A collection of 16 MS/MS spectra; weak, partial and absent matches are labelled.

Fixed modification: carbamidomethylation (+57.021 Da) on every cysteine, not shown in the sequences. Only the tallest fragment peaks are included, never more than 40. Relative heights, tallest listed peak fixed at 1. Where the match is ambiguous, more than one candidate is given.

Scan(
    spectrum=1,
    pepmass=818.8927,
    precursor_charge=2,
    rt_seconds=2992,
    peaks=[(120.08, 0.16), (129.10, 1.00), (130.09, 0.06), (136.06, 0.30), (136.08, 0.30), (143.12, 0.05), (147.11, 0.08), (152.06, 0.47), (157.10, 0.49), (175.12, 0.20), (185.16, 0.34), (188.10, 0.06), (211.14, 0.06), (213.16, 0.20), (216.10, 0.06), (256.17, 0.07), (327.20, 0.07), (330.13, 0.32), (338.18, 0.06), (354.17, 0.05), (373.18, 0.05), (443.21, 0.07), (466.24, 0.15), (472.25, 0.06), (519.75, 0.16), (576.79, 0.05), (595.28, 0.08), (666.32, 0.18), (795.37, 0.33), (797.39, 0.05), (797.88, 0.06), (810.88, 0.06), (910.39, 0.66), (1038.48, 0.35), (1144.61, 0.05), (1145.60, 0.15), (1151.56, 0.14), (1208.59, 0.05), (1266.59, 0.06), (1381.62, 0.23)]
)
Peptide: [Carbamyl]-IVDDLKDEAEQYR
Conf.: 0.99
Elemental formula: C69H109N19O27; Protein match: Splicing factor 3B subunit 1 (SF3B1, O75533); Residues the ladder does not order: none
Peak assignments: y1 at 175.12, y2 at 338.18, y3 at 466.24, y4 at 595.28, y5 at 666.32, y6 at 795.37, y7 at 910.39, y8 at 1038.48, y8 2+ at 519.75, y9 at 1151.56, y10 at 1266.59, y11 at 1381.62, b1 at 157.10, b2 at 256.17, a1 at 129.10, VDD internal at 330.13, VDDL internal at 443.21, imm Y at 136.08

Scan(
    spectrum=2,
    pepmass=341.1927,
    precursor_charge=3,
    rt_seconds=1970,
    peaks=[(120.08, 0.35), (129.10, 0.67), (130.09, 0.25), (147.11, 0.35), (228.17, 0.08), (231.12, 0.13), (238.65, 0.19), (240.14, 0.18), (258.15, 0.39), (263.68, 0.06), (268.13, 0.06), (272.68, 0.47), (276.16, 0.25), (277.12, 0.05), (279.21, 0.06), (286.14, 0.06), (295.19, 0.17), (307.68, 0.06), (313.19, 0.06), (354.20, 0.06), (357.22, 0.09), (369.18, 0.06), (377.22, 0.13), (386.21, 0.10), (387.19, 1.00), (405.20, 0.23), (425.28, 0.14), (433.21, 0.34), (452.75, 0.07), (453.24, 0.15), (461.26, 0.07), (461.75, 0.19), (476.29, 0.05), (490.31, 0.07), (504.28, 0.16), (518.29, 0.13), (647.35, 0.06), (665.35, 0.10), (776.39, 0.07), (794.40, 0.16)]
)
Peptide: VKEFLQ[Deamidated]EK
Conf.: 0.99
Elemental formula: C47H76N10O15; Residues the ladder does not order: none
Peak assignments: y1 at 147.11, y2 at 276.16, y3 at 405.20, y4 at 518.29, y5 at 665.35, y6 at 794.40, y7 2+ at 461.75, b2 at 228.17, b3 at 357.22, b4 at 504.28, y1-H2O at 129.10, y1-NH3 at 130.09, y2-H2O at 258.15, y3-H2O at 387.19, y5-H2O at 647.35, y6-H2O at 776.39, y7-H2O 2+ at 452.75, y7-NH3 2+ at 453.24, a4 at 476.29, EF internal at 277.12, imm F at 120.08

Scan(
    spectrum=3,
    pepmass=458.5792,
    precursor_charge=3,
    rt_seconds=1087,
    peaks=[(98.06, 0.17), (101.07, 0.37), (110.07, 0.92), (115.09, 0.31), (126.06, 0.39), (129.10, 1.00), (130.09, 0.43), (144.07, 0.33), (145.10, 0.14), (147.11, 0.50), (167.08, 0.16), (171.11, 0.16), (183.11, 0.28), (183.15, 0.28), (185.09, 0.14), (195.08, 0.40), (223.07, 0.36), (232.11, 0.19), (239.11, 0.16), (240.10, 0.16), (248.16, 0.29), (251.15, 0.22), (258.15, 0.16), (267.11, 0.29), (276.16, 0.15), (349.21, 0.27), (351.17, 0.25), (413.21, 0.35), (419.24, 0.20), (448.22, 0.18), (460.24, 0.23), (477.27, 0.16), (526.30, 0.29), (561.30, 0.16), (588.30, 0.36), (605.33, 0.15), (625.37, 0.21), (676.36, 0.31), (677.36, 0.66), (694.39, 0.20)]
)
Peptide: [Acetyl]-ESKPLTAQQTTK
Conf.: 0.99
Elemental formula: C58H100N16O22; Protein match: Fibronectin (FN1, P02751); Residues the ladder does not order: E1-T6
Peak assignments: y1 at 147.11, y2 at 248.16, y3 at 349.21, y4 at 477.27, y5 at 605.33, y6 at 676.36, y1-H2O at 129.10, y1-NH3 at 130.09, y4-NH3 at 460.24, y5-NH3 at 588.30, b3-H2O 2+ at 185.09, a1 at 144.07, imm Q at 101.07

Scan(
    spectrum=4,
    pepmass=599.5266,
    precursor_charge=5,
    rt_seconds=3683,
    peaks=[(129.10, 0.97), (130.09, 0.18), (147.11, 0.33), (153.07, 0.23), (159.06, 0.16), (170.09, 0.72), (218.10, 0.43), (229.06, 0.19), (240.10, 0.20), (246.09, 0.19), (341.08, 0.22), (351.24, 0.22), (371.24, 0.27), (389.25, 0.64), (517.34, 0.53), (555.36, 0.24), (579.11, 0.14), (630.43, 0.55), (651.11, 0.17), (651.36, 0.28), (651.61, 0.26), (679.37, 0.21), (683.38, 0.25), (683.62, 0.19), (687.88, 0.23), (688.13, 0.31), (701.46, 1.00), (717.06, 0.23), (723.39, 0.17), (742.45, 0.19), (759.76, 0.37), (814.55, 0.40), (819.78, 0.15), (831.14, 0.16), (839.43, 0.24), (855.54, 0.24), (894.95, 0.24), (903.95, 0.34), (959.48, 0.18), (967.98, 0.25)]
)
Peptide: NMEQTIKDLQHRLDEAEQIALKGGKK
Conf.: 0.90
Elemental formula: C127H217N39O42S; Residues the ladder does not order: N1-M2, E3-Q4, T5-I6, D8-Q18, G23-K25
Peak assignments: y1 at 147.11, y4 at 389.25, y5 at 517.34, y6 at 630.43, y7 at 701.46, y7 2+ at 351.24, y8 at 814.55, y19 3+ at 717.06, y20 3+ at 759.76, y22 3+ at 831.14, b2 at 246.09, y1-H2O at 129.10, y1-NH3 at 130.09, y4-H2O at 371.24, b2-NH3 at 229.06, a2 at 218.10

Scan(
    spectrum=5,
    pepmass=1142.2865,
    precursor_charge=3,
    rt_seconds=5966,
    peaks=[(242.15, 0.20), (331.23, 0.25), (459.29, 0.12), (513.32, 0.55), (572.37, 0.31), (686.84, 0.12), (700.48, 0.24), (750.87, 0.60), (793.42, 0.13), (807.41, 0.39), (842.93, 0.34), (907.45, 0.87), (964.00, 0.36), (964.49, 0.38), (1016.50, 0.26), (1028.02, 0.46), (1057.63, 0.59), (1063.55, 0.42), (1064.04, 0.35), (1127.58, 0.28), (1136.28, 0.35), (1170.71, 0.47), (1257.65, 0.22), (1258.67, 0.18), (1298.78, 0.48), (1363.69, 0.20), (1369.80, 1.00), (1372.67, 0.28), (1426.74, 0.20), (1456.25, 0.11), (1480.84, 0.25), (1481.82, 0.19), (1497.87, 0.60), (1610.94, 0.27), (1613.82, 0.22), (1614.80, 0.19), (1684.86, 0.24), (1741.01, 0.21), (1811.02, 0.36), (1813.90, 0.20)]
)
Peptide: RKLDGETTDLQDQIAELQAQIDELKLQLAK with an M+1 precursor
Conf.: 0.90
Elemental formula: C147H251N41O52; Protein match: Myosin-10 (MYH10, P35580); Residues the ladder does not order: R1-D4, G5-D9, L10-Q11, D22-L24, L28-K30
Peak assignments: y3 at 331.23, y4 at 459.29, y5 at 572.37, y6 at 700.48, y9 at 1057.63, y10 at 1170.71, y11 at 1298.78, y12 at 1369.80, y13 at 1497.87, y14 at 1610.94, y16 at 1811.02, y26 2+ at 1456.25, b4 at 513.32, b9 at 1016.50, b11 at 1257.65, b12 at 1372.67, b12 2+ at 686.84, b13 2+ at 750.87, b14 at 1613.82, b14 2+ at 807.41, b15 at 1684.86, b15 2+ at 842.93, b16 at 1813.90, b16 2+ at 907.45, b17 2+ at 964.00, b18 2+ at 1028.02, b19 2+ at 1063.55, b20 2+ at 1127.58, b25 2+ at 1426.74, y13-NH3 at 1480.84, parent-NH3 3+ at 1136.28, LQ internal at 242.15

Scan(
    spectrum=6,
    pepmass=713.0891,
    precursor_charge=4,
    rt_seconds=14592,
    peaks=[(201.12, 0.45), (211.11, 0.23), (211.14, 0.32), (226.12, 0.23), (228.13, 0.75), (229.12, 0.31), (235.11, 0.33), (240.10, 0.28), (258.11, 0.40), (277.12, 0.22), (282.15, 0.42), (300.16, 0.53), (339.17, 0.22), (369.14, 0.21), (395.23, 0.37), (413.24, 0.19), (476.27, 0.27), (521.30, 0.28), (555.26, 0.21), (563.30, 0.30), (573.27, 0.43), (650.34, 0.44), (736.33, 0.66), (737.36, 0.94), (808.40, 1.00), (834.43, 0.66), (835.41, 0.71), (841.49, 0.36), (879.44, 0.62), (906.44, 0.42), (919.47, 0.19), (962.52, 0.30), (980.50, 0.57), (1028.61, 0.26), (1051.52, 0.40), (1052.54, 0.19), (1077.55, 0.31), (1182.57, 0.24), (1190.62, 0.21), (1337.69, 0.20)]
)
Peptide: [Acetyl]-EKLCYVALDFEQEMATAASSSSLEK
Conf.: 0.99
Elemental formula: C122H193N29O45S2; Residues the ladder does not order: E1-K2, L8-E13, S22-K25
Peak assignments: y4 at 476.27, y5 at 563.30, y6 at 650.34, y7 at 737.36, y8 at 808.40, y9 at 879.44, y10 at 980.50, y11 at 1051.52, y12 at 1182.57, b2 at 300.16, b3 at 413.24, b4 at 573.27, b5 at 736.33, b6 at 835.41, b7 at 906.44, b2-H2O at 282.15, b3-H2O at 395.23, b4-H2O at 555.26, SL internal at 201.12, LD internal at 229.12, EQ-H2O internal at 240.10, EQ internal at 258.11, FE internal at 277.12

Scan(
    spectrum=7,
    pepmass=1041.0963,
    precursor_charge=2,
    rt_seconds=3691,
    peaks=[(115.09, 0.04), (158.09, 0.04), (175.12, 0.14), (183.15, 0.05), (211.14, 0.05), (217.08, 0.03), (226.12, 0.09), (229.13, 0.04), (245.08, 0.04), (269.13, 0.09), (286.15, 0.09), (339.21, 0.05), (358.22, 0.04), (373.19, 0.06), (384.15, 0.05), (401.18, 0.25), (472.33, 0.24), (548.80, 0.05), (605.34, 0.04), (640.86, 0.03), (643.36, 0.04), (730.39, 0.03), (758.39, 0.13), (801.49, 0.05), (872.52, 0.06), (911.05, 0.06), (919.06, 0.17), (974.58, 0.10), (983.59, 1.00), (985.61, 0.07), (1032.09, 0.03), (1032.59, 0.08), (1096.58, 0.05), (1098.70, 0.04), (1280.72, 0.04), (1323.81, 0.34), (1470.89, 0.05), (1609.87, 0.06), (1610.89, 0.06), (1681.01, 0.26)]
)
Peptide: DERPLFPQILASIELLAR
Conf.: 0.99
Elemental formula: C95H157N25O27; Protein match: Serine/threonine-protein kinase B-raf (BRAF, P15056); Residues the ladder does not order: P4-F6, P7-Q8, S12-E14, L15-A17
Peak assignments: y1 at 175.12, y4 at 472.33, y7 at 801.49, y8 at 872.52, y9 at 985.61, y10 at 1098.70, y12 at 1323.81, y15 at 1681.01, y16 2+ at 919.06, y17 2+ at 983.59, b2 at 245.08, b3 at 401.18, b6 at 758.39, b9 at 1096.58, b9 2+ at 548.80, b10 2+ at 605.34, b11 at 1280.72, b11 2+ at 640.86, b14 at 1609.87, y1-NH3 at 158.09, y2-NH3 at 229.13, y17-H2O 2+ at 974.58, b3-NH3 at 384.15, a2 at 217.08, a3 at 373.19, a6 at 730.39, parent-H2O 2+ at 1032.09, parent-NH3 2+ at 1032.59, PL-CO internal at 183.15, PL internal at 211.14, PQ internal at 226.12, ER internal at 286.15, PQI internal at 339.21, PLF internal at 358.22

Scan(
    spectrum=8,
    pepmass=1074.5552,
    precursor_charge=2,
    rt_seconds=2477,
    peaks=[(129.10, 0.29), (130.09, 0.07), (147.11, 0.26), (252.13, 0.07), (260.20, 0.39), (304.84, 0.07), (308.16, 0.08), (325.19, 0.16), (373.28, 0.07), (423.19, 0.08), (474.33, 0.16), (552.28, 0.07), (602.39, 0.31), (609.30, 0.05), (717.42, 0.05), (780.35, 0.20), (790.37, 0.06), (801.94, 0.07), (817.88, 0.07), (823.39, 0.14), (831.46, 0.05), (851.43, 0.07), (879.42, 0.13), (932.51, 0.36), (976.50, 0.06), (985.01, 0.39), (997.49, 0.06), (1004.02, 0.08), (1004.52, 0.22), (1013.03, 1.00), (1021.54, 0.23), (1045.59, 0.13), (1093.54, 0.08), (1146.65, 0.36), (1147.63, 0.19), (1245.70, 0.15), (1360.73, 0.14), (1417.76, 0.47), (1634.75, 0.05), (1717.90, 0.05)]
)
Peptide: [Acetyl]-M[Oxidation]IQDGKGDVTITNDGATILK
Conf.: 0.90
Elemental formula: C90H154N24O34S; Protein match: T-complex protein 1 subunit delta (CCT4, P50991); Residues the ladder does not order: M1-Q3, G5-K6, G15-A16
Peak assignments: y1 at 147.11, y2 at 260.20, y3 at 373.28, y4 at 474.33, y6 at 602.39, y7 at 717.42, y8 at 831.46, y9 at 932.51, y10 at 1045.59, y11 at 1146.65, y12 at 1245.70, y13 at 1360.73, y14 at 1417.76, y16 2+ at 801.94, y17 at 1717.90, y1-H2O at 129.10, y1-NH3 at 130.09, b17-H2O 2+ at 879.42

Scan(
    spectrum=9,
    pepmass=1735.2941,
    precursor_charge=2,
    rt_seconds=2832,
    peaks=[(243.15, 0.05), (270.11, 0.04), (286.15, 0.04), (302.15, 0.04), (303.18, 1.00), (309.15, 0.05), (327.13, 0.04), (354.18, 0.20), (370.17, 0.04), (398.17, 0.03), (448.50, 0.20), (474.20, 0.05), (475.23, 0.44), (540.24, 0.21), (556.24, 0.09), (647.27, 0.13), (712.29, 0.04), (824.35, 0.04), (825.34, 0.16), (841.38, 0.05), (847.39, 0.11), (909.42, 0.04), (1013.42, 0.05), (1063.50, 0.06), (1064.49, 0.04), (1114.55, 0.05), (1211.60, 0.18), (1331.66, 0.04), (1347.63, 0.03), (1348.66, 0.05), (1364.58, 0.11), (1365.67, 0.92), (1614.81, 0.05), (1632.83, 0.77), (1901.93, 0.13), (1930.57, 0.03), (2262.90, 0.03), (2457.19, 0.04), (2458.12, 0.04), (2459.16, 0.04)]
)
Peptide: GDPGFPGAQGEPGSQGEPGDPGLPGPPGLSIGDGDQR
Conf.: 0.90
Elemental formula: C147H221N43O55; Protein match: Collagen alpha-2(IV) chain (COL4A2, P08572); Residues the ladder does not order: G1-P3, P6-E11, P12-E17, P18-D20, P21-L23, P24-G25, P27-L29, S30-I31, G32-D33, G34-D35, Q36-R37
Peak assignments: y2 at 303.18, y4 at 475.23, y6 at 647.27, y8 at 847.39, y11 at 1114.55, y12 at 1211.60, y14 at 1365.67, y17 at 1632.83, y20 at 1901.93, b3 at 270.11, b4 at 327.13, b5 at 474.20, b11 at 1013.42, y2-NH3 at 286.15, y17-H2O at 1614.81, b15-H2O at 1364.58, PGF internal at 302.15, GPPG internal at 309.15, PGAQ internal at 354.18, PGSQ internal at 370.17, PGAQGE internal at 540.24, PGSQGE internal at 556.24

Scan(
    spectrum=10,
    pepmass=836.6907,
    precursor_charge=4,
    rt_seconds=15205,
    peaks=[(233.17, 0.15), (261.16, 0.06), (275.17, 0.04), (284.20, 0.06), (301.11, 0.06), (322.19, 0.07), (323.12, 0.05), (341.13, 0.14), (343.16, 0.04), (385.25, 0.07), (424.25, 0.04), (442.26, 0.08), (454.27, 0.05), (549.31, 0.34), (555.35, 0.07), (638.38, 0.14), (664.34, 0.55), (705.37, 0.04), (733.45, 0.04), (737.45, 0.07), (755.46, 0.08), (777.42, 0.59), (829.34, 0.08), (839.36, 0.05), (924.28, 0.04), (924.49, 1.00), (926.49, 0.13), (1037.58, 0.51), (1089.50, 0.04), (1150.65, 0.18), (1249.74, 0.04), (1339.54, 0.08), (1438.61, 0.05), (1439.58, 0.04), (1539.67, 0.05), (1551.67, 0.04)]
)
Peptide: VALTGLTVAEYFRDQEGQDVLLFIDNIFR with an M+1 precursor
Conf.: 0.80
Peak assignments: y2 at 322.19, y4 at 549.31, y5 at 664.34, y6 at 777.42, y7 at 924.49, y8 at 1037.58, y9 at 1150.65, b3 at 284.20, b4 at 385.25, b5 at 442.26, b6 at 555.35, b8 at 755.46, b5-H2O at 424.25, b7-H2O at 638.38, b8-H2O at 737.45, LF-CO internal at 233.17, LF internal at 261.16, GQD internal at 301.11, QDV internal at 343.16

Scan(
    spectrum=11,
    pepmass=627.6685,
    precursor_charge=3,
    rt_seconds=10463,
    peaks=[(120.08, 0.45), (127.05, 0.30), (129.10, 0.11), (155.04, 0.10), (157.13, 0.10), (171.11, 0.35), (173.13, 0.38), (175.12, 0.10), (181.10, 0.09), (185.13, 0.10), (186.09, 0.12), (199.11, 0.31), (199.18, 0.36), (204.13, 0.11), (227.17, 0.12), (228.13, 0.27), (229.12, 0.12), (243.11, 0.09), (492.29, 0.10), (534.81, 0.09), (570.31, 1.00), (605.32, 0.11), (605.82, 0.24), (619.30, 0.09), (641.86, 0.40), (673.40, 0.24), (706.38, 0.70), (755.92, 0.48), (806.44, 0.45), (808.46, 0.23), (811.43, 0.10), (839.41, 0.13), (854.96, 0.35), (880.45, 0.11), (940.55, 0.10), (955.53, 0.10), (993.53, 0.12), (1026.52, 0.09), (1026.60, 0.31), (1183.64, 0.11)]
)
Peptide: GNPTVEVDLFTSKGLFR with an M+1 precursor
Conf.: 0.90
Elemental formula: C85H134N22O26; Protein match: Alpha-enolase (ENO1, P06733); Residues the ladder does not order: G1-N2, T11-K13, G14-F16
Peak assignments: y1 at 175.12, y4 at 492.29, y7 at 808.46, y8 at 955.53, y9 2+ at 534.81, y10 at 1183.64, y11 2+ at 641.86, y12 2+ at 706.38, y13 2+ at 755.92, y14 2+ at 806.44, y15 2+ at 854.96, y15 3+ at 570.31, b2-NH3 at 155.04, imm F at 120.08

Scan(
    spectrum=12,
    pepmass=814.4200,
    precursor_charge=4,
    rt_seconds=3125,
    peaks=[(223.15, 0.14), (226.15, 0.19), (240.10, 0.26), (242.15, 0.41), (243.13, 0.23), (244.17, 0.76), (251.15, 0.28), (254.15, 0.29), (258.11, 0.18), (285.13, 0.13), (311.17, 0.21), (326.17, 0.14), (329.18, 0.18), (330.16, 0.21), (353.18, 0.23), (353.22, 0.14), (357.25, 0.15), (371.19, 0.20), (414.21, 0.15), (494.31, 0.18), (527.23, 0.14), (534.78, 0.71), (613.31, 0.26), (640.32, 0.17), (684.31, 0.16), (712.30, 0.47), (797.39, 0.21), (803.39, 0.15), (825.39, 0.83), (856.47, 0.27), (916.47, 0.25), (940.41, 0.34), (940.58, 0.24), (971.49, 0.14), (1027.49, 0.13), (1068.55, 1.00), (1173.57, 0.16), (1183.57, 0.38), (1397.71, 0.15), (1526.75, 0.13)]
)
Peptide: GLASLEQLYLHFNQIETLDPDSFQHLPK with an M+1 precursor
Conf.: 0.90
Elemental formula: C149H225N37O45; Protein match: Peroxidasin homolog (PXDN, Q92626); Residues the ladder does not order: G1-A3, L5-I15, T17-L18, S22-Q24, P27-K28
Peak assignments: y2 at 244.17, y3 at 357.25, y4 at 494.31, y7 at 856.47, y8 at 971.49, y9 at 1068.55, y9 2+ at 534.78, y10 at 1183.57, y12 at 1397.71, y13 at 1526.75, b3 at 242.15, b4 at 329.18, y2-H2O at 226.15, y11-NH3 2+ at 640.32, b4-H2O at 311.17, LH-CO internal at 223.15, EQ-H2O internal at 240.10, LE internal at 243.13, LH internal at 251.15, EQ internal at 258.11, HF internal at 285.13, LDP internal at 326.17, SLE internal at 330.16, LEQ-H2O internal at 353.18, LEQ internal at 371.19, YLH internal at 414.21, HFNQ internal at 527.23, PDSFQH internal at 712.30

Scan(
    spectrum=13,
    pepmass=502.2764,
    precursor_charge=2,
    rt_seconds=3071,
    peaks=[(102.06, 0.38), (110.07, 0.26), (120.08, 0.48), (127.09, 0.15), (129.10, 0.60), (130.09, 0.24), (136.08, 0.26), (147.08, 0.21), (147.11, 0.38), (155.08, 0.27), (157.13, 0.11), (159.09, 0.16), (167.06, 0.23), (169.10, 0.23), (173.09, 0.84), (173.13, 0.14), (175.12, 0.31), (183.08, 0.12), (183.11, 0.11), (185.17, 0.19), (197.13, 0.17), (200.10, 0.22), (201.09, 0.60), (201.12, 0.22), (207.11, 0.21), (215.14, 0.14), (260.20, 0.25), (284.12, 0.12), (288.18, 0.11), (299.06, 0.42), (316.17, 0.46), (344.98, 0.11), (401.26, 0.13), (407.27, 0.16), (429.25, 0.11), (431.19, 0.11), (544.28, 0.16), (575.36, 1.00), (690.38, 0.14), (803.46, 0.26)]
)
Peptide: AQ[Deamidated]LDPAFIK
Conf.: 0.99
Elemental formula: C47H74N10O14; Protein match: 3-mercaptopyruvate sulfurtransferase (MPST, P25325); Residues the ladder does not order: A1-Q2, P5-A6
Peak assignments: y1 at 147.11, y2 at 260.20, y3 at 407.27, y5 at 575.36, y5 2+ at 288.18, y6 at 690.38, y7 at 803.46, b2 at 201.09, y1-H2O at 129.10, y1-NH3 at 130.09, b2-H2O at 183.08, a2 at 173.09, PA internal at 169.10, DPA internal at 284.12, PAF internal at 316.17, PAFI internal at 429.25, DPAF internal at 431.19, imm F at 120.08

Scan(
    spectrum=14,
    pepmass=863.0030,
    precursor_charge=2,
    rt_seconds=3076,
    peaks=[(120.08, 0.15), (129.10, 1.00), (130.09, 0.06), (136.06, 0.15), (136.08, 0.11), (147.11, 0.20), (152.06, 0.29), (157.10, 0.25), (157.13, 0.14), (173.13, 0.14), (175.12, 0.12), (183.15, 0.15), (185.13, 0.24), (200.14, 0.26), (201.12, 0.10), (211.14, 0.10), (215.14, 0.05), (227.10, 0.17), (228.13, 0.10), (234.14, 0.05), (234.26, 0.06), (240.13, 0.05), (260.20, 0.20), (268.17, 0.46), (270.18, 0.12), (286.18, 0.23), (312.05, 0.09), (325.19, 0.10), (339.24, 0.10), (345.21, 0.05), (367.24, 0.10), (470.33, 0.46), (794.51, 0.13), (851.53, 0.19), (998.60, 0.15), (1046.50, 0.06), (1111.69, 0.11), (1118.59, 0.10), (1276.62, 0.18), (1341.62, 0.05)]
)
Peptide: [Carbamyl]-IAKEEIFGPVQPILK
Conf.: 0.99
Elemental formula: C81H133N19O22; Protein match: Retinaldehyde dehydrogenase 3 (ALDH1A3, P47895); Residues the ladder does not order: K3-E5, P9-Q11, P12-I13
Peak assignments: y1 at 147.11, y2 at 260.20, y4 at 470.33, y7 at 794.51, y8 at 851.53, y9 at 998.60, y10 at 1111.69, b1 at 157.10, b2 at 228.13, y1-NH3 at 130.09, a1 at 129.10, a2 at 200.14, PI-CO internal at 183.15, PI internal at 211.14, PVQ internal at 325.19, imm F at 120.08

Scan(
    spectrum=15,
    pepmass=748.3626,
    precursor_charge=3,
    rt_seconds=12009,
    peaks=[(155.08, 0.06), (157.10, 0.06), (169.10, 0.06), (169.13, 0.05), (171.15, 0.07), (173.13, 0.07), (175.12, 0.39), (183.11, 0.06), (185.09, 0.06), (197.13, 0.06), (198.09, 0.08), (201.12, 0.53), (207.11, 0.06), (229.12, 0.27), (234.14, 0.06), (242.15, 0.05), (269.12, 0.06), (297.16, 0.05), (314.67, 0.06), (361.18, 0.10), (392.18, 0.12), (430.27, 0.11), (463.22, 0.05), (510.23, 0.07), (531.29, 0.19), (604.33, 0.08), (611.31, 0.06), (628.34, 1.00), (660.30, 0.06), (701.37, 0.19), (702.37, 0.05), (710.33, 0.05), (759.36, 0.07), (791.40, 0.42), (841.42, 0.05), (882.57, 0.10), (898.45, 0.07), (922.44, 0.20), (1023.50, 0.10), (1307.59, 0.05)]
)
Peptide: [Acetyl]-DLYANTVLSGGSTMYPGIADR
Conf.: 0.90
Elemental formula: C97H151N25O34S; Protein match: Beta-actin-like protein 2 (ACTBL2, Q562R1); Residues the ladder does not order: D1-S12, G17-I18, A19-D20
Peak assignments: y1 at 175.12, y3 at 361.18, y5 at 531.29, y6 at 628.34, y6 2+ at 314.67, y7 at 791.40, y8 at 922.44, y9 at 1023.50, y6-NH3 at 611.31, PG internal at 155.08, TV-CO internal at 173.13, TV-H2O internal at 183.11, TV internal at 201.12, GIA internal at 242.15

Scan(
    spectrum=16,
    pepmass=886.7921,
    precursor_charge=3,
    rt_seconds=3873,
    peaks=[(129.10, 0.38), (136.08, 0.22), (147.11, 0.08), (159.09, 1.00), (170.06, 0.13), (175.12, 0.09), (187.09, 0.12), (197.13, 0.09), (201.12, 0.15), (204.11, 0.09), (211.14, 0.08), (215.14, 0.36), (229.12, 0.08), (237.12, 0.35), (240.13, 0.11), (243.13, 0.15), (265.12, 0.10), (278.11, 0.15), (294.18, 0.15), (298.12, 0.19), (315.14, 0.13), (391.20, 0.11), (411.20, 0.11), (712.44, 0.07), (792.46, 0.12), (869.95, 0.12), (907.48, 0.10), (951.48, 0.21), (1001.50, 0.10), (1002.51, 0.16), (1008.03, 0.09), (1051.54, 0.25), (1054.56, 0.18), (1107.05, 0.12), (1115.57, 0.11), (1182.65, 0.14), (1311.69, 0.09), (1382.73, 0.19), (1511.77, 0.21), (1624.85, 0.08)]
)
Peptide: ELWQSIYNLEAEKFDLQEKFK
Conf.: 0.99
Elemental formula: C124H184N28O37; Protein match: Troponin T, cardiac muscle (TNNT2, P45379); Residues the ladder does not order: E1-L2, L16-K19
Peak assignments: y1 at 147.11, y2 at 294.18, y6 at 792.46, y7 at 907.48, y8 at 1054.56, y9 at 1182.65, y10 at 1311.69, y11 at 1382.73, y12 at 1511.77, y13 at 1624.85, y14 2+ at 869.95, y15 2+ at 951.48, y16 2+ at 1008.03, y17 2+ at 1051.54, y18 2+ at 1115.57, b2 at 243.13, y1-H2O at 129.10, y18-NH3 2+ at 1107.05, b3-H2O at 411.20, a2 at 215.14, SI internal at 201.12, DL internal at 229.12, YN internal at 278.11, WQ internal at 315.14, IYN internal at 391.20, imm Y at 136.08, imm W at 159.09

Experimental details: The biological source of the sample is Homo sapiens. The proteins underwent trypsin digestion. Acquired with HCD fragmentation.